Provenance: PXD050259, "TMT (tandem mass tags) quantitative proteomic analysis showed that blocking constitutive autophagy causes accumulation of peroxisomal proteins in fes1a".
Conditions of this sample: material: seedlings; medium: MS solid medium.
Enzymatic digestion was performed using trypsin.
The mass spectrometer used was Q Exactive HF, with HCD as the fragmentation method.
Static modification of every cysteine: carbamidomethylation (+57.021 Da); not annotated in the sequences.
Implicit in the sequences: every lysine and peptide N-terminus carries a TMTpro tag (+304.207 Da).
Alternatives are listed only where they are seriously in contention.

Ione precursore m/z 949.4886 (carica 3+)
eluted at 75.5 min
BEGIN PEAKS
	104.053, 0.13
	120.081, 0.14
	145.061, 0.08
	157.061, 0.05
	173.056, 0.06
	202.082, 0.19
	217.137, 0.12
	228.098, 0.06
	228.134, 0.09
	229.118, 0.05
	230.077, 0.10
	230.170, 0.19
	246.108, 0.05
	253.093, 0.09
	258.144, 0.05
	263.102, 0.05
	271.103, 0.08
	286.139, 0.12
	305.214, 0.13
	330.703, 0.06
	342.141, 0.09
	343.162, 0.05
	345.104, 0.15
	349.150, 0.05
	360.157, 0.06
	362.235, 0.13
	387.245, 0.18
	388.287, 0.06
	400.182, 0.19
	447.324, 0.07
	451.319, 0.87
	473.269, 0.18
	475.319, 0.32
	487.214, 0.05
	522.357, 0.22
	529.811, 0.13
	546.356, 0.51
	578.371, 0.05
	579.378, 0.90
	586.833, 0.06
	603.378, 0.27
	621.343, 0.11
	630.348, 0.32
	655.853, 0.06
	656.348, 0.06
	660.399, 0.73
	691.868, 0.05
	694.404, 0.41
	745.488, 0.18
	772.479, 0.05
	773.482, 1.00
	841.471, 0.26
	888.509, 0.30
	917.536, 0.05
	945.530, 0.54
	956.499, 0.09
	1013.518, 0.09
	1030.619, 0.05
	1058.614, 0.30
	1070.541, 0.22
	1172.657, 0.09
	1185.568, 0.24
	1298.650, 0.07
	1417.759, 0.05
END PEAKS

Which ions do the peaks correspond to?
104.053 Imm-M; 120.081 Imm-F; 145.061 int(N[Deamidated]G-CO); 173.056 int(N[Deamidated]G); 202.082 int(NS); 228.098 int(SSA-H2O); 228.134 int(LN); 229.118 int(LN[Deamidated]); 230.077 int(DGG); 246.108 int(SSA); 263.102 int(DF); 286.139 int(GLN[Deamidated]); 305.214 whole tag; 343.162 int(GGLN[Deamidated]); 345.104 int(DGGD); 360.157 int(MID); 362.235 b1; 400.182 int(N[Deamidated]GLN); 447.324 a2; 451.319 y1; 475.319 b2; 522.357 y2; 546.356 b3; 579.378 y3; 603.378 b4; 660.399 b5; 694.404 y4; 745.488 a6; 773.482 b6; 841.471 y5; 888.509 b7; 917.536 a8; 945.530 b8; 956.499 y6; 1013.518 y7; 1030.619 a9; 1058.614 b9; 1070.541 y8; 1172.657 b10; 1185.568 y9; 1298.650 y10; 1417.759 b13

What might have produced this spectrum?
GLAGGLN[Deamidated]GLNSSAMIDGGDFDGAK, 99%

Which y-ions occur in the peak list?
y1, y2, y3, y4, y5, y6, y7, y8, y9 and y10.

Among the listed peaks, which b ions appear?
b1, b2, b3, b4, b5, b6, b7, b8, b9, b10 and b13.

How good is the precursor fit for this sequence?
Calc. m/z 949.4877, error +0.9 ppm.

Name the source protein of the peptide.
Protochlorophyllide reductase B, chloroplastic (PORB, P21218), residues 251 to 274 (other genes whose proteins hold it: 1).